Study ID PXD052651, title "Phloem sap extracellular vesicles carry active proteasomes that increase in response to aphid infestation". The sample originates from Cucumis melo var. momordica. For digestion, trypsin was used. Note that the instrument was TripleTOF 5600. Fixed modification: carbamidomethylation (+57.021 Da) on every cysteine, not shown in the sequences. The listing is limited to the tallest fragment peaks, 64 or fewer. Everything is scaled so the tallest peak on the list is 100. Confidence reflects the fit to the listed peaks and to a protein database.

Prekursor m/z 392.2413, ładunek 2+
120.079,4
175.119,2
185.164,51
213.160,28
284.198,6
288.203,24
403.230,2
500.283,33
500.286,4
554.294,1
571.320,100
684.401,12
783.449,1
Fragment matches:
* 175.119 = y1+ +R
* 288.203 = y2+ +L
* 403.230 = y3+ +D
* 500.283 = y4+ +P
* 571.320 = y5+ +A
* 684.401 = y6+ +I
* 213.160 = b2+ +VI
* 284.198 = b3+ +A
* 554.294 = y5-NH3+
* 185.164 = a2+
Rank 1: VIAPDLR (firm)
Calculated mass: 782.4650 Da
Precursor error: +3.8 ppm
Intensity explained: 97%
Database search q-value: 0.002
From protein: soluble epoxide hydrolase (E5676_scaffold655G001190, A0A5A7TNE2)
Location: 88-94
Organism: Cucumis melo